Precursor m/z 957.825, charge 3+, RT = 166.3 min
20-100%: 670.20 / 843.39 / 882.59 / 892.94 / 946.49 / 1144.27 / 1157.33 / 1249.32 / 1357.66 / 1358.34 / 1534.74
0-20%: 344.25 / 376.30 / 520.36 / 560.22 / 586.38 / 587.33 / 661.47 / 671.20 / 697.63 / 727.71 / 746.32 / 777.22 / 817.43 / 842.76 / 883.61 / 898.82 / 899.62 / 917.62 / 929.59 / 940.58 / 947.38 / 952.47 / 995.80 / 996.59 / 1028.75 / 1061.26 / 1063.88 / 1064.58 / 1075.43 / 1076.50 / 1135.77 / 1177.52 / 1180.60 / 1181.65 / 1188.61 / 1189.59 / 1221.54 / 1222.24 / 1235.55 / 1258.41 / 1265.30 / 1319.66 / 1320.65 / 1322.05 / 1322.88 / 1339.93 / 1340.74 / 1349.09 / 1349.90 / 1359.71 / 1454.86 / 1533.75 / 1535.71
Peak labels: 344.25 -> b1; 376.30 -> y1; 560.22 -> b3; 586.38 -> y3; 670.20 -> y9++; 727.71 -> y10++; 746.32 -> b5; 777.22 -> y11++; 817.43 -> b6; 882.59 -> y6; 883.61 -> y6 iso1; 917.62 -> b14++; 946.49 -> b7; 947.38 -> b7 iso1; 995.80 -> b15++; 1063.88 -> y16++; 1075.43 -> b8; 1188.61 -> b9; 1189.59 -> b9 iso1; 1221.54 -> y19++; 1319.66 -> b10; 1320.65 -> b10 iso1; 1533.75 -> b12
Putative IDs:
  [+229.1629]-NSEGEAEELMVDNWRPAQPLK[+229.1629]: almost certain
Formula: C119[13C]8H201N31[15N]2O40S
Theoretical neutral mass: 2870.4638 Da
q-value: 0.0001
Taxon: Rattus norvegicus
Order taken from the database: G4-E5, N13-W14, P16-Q18, P19-L20

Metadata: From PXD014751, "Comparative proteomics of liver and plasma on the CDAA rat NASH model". Sample origin: Rattus norvegicus. Sample conditions: strain: Han Wistar (RjHan:WI); time: 12 weeks on diet; diet: CDAA and CSAA animals mixed in one TMT plex. Enzymatic digestion was performed using trypsin. Note that the data were acquired on Orbitrap Fusion Lumos with CID fragmentation. Expect fragment mass errors of up to 0.5 m/z.